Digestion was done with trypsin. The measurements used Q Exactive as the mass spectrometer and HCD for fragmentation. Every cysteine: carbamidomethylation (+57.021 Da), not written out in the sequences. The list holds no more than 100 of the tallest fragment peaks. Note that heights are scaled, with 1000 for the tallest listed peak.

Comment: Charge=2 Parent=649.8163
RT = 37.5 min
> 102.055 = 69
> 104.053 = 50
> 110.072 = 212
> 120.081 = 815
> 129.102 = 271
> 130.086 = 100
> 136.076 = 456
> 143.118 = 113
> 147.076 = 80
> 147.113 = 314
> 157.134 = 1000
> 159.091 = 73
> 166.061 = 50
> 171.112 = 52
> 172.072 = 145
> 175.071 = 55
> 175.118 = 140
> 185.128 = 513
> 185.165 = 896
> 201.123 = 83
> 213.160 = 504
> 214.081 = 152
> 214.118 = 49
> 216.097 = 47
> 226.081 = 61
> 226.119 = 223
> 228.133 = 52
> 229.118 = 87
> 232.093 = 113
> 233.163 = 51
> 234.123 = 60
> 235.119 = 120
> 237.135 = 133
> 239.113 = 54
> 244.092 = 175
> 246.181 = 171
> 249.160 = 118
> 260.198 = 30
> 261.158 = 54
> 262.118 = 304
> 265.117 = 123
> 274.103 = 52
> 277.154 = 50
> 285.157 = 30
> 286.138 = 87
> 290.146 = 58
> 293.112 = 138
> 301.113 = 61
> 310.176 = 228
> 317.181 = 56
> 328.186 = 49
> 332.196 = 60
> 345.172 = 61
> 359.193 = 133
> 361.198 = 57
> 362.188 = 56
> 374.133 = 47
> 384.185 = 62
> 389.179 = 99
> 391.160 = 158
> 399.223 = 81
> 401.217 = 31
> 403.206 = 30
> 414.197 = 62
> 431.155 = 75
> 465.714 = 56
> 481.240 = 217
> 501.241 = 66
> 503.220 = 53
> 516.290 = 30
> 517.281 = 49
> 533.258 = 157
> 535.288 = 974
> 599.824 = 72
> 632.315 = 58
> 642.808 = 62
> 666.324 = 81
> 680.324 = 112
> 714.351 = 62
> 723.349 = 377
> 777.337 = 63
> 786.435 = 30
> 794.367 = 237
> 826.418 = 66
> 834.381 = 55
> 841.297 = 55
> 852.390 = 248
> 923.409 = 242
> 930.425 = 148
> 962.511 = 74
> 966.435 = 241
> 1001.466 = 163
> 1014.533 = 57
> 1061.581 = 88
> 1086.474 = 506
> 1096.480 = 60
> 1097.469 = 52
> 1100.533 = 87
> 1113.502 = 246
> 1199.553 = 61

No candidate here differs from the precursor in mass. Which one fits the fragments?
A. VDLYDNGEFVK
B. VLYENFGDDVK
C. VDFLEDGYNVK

Result: B, VLYENFGDDVK.

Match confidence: very strong, 99%
Ion assignments: y1 (147.11), y2 (246.18), y5 (533.26), y6 (680.32), y7 (794.37), y8 (923.41), y9 (1086.47), y10 (1199.55), b2 (213.16), y1-H2O (129.10), y1-NH3 (130.09), y7-NH3 (777.34), a2 (185.17), int ENF (391.16), immonium E (102.06), immonium F (120.08), immonium Y (136.08)
Apparently also in the isolation window: AIFNEGMPQYK [z=2] - b2 (185.13), y2 (310.18), b3 (332.20), y4 (535.29), y5 (666.32), y6 (723.35), y7 (852.39), y8 (966.44), y9 (1113.50)